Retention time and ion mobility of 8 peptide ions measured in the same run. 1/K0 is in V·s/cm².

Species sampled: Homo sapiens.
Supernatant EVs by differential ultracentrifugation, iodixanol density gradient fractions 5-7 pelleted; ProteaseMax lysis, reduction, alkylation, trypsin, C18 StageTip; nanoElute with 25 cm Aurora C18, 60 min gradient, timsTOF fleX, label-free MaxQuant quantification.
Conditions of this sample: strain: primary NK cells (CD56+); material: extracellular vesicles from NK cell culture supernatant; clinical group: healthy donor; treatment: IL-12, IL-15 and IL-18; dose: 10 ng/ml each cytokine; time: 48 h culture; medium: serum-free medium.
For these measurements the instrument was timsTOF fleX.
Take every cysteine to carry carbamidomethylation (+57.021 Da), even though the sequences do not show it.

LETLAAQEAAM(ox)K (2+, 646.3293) RT 16.7 min; 1/K0 = 0.954
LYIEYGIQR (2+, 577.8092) RT 25.8 min; 1/K0 = 0.894
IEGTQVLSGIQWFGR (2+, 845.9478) RT 46.5 min; 1/K0 = 1.064
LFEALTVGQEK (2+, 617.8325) RT 28.4 min; 1/K0 = 0.912
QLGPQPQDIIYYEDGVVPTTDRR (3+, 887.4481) RT 37.0 min; 1/K0 = 1.054
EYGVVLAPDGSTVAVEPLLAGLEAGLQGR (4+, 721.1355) RT 61.4 min; 1/K0 = 1.014
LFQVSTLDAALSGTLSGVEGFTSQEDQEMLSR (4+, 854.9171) RT 61.0 min; 1/K0 = 1.091
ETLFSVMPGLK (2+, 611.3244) RT 41.4 min; 1/K0 = 0.913